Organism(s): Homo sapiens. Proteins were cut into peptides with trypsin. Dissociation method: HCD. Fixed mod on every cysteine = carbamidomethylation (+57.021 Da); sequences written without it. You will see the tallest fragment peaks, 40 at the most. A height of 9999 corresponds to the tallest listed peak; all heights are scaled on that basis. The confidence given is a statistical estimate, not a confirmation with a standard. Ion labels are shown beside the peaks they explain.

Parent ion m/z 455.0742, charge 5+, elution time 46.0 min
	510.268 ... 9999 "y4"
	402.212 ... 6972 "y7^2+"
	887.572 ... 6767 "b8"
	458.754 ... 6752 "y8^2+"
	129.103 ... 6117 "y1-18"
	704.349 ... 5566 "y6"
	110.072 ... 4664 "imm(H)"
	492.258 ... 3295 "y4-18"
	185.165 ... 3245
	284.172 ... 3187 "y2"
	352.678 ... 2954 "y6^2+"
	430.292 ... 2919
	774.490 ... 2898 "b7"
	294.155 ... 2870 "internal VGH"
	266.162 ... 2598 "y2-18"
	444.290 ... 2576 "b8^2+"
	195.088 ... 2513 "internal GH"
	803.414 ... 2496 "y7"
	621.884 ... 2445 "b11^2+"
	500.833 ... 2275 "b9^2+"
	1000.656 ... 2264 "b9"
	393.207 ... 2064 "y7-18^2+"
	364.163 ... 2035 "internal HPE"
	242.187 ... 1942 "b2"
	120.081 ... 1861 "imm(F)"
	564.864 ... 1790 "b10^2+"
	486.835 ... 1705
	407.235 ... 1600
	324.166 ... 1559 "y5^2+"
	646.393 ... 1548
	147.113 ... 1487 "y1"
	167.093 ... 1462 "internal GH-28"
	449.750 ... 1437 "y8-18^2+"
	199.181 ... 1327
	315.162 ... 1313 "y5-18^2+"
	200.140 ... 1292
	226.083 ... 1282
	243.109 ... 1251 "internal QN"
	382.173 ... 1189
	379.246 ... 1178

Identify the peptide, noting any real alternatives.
{"LKVKSAFLLQNLLVGHPEHK": "very high"}

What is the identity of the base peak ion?
mz=510.268; ion=y4; description=the last 4 residues (PEHK), charge 1+

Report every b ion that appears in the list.
b2, b7, b8, b9, b10 and b11.